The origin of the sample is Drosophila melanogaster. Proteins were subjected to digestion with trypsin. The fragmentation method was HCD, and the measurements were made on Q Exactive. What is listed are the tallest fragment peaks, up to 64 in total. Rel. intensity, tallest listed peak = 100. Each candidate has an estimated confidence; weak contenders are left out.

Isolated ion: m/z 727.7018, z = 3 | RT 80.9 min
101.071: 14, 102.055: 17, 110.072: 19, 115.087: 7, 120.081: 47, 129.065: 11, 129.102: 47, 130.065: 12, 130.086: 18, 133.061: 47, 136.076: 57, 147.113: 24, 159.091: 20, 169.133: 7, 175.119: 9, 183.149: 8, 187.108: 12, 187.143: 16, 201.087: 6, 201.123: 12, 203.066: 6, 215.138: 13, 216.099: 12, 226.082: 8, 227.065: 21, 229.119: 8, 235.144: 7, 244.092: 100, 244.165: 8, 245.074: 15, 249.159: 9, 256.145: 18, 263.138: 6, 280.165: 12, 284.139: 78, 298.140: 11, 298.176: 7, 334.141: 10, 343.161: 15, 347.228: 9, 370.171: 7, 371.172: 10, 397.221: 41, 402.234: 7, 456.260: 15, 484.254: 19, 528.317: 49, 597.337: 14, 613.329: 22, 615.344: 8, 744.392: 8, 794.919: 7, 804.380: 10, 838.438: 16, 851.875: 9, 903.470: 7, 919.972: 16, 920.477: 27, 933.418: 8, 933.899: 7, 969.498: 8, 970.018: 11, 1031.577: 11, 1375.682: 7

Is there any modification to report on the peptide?
No, there is none to report.

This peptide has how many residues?
19 residues in total.

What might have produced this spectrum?
DQVYSTLDEVKQELADSIK - 0.99

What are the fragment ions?
Imm-Q (101.071), Imm-E (102.055), y1-H2O+ (129.102), y1-NH3+ (130.086), Imm-Y (136.076), y1+ (147.113), a2+ (216.099), b2-H2O+ (226.082), b2-NH3+ (227.065), b2+ (244.092), b3+ (343.161), y3+ (347.228), y13++ (744.392), y14++ (794.919), y15++ (838.438), y8+ (903.470), y16++ (919.972), y16++ iso1 (920.477), y17++ (969.498), y9+ (1031.577)

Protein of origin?
eEF1A lysine and N-terminal methyltransferase homolog (CG2614, Q9VIK9), residues 339 to 357 (not unique: other genes encoding it, 1).